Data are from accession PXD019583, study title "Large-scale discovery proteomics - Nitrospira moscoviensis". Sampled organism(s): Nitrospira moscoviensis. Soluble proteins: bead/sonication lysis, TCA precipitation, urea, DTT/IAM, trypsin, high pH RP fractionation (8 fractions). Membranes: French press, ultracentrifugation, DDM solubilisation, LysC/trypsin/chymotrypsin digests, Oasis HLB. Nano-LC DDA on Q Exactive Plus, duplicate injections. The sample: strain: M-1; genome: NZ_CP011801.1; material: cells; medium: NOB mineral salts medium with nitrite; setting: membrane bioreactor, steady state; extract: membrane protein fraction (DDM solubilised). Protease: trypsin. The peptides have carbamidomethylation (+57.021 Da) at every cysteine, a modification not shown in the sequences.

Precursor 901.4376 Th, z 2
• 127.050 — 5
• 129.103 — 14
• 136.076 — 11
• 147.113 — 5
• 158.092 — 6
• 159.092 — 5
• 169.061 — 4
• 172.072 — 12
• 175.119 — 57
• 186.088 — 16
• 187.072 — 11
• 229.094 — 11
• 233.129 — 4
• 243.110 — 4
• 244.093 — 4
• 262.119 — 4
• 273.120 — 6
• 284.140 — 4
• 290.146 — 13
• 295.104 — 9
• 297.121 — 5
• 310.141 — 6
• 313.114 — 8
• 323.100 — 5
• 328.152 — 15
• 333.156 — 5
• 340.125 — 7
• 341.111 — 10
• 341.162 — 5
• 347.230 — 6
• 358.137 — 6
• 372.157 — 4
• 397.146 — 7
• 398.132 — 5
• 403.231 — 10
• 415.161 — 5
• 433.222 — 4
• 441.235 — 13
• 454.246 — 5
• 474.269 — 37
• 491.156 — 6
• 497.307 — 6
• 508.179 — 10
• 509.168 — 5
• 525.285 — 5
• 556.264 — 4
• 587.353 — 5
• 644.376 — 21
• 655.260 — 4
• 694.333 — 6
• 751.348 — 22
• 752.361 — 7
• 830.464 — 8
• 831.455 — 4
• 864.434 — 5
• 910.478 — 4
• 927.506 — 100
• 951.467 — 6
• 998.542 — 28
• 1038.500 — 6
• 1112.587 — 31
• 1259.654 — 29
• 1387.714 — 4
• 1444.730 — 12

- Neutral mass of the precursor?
  It comes to 1800.861 Da, via (m/z − 1.00728) × 2.

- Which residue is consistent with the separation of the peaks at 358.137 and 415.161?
  Measured gap 57.024 versus residue mass 57.021: a match to glycine (G).

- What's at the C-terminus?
  Arginine [R].

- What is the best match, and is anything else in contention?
  GNGEGQFNAPWGIAIDR [very high, 99%]

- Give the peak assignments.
  m/z 158.09: y1-NH3
m/z 159.09: imm W
m/z 169.06: int. GE-H2O
m/z 172.07: b2
m/z 175.12: y1
m/z 186.09: int. GQ
m/z 187.07: int. GE
m/z 229.09: b3
m/z 244.09: int. GEG
m/z 262.12: int. FN
m/z 273.12: y2-NH3
m/z 284.14: int. PW
m/z 290.15: y2
m/z 333.16: int. GQF
m/z 340.13: b4-H2O
m/z 341.11: b4-NH3
m/z 341.16: int. PWG
m/z 358.14: b4
m/z 397.15: b5-H2O
m/z 398.13: b5-NH3
m/z 403.23: y3
m/z 415.16: b5
m/z 454.25: int. PWGI
m/z 474.27: y4
m/z 525.29: int. PWGIA
m/z 587.35: y5
m/z 644.38: y6
m/z 830.46: y7
m/z 910.48: y8-NH3
m/z 927.51: y8
m/z 998.54: y9
m/z 1112.59: y10
m/z 1259.65: y11
m/z 1387.71: y12
m/z 1444.73: y13
Another precursor seems to contribute: GGGGSFGYSYGGGSGGGFSASSLGGGFGGGSR, 3+, precursor 902.39. Ions: y8 694.33, y9 751.35, y10 864.43, y11 951.47, y12 1038.50